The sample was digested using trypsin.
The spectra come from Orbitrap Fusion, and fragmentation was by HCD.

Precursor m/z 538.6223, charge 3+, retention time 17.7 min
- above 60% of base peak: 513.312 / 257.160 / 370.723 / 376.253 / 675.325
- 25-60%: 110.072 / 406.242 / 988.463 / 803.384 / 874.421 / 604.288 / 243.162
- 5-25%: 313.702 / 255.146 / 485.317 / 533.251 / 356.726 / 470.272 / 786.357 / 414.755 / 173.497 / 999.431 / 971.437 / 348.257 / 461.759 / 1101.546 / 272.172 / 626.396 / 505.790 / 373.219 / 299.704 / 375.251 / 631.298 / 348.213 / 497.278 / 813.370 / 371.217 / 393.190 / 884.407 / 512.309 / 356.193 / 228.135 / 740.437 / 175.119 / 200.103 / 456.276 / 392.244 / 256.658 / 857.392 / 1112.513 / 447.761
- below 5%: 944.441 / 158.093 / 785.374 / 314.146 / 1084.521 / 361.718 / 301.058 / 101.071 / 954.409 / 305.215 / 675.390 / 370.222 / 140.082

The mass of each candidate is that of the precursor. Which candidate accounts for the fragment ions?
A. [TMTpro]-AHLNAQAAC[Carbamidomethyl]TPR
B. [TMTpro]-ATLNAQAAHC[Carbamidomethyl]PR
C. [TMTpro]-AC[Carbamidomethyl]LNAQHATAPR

Answer: A, [TMTpro]-AHLNAQAAC[Carbamidomethyl]TPR.

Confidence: confident, 99%
Annotated peaks: 513.312 -> b2; 257.160 -> b2^2+; 370.723 -> b4^2+; 376.253 -> b1; 675.325 -> y6; 110.072 -> immonium H; 406.242 -> b5^2+; 988.463 -> y9; 803.384 -> y7; 874.421 -> y8; 604.288 -> y5; 313.702 -> b3^2+; 255.146 -> y2-17; 485.317 -> a2; 533.251 -> y4; 470.272 -> b6^2+; 786.357 -> y7-17; 971.437 -> y9-17; 348.257 -> a1; 461.759 -> b6-17^2+; 1101.546 -> y10; 272.172 -> y2; 626.396 -> b3; 505.790 -> b7^2+; 373.219 -> y3; 497.278 -> b7-17^2+; 393.190 -> y7-18^2+; 356.193 -> y3-17; 228.135 -> int LN; 740.437 -> b4; 175.119 -> y1; 200.103 -> int AQ; 857.392 -> y8-17; 158.093 -> y1-17; 785.374 -> y7-18; 314.146 -> int NAQ; 1084.521 -> y10-17; 361.718 -> b4-18^2+; 101.071 -> immonium Q; 305.215 -> tag ion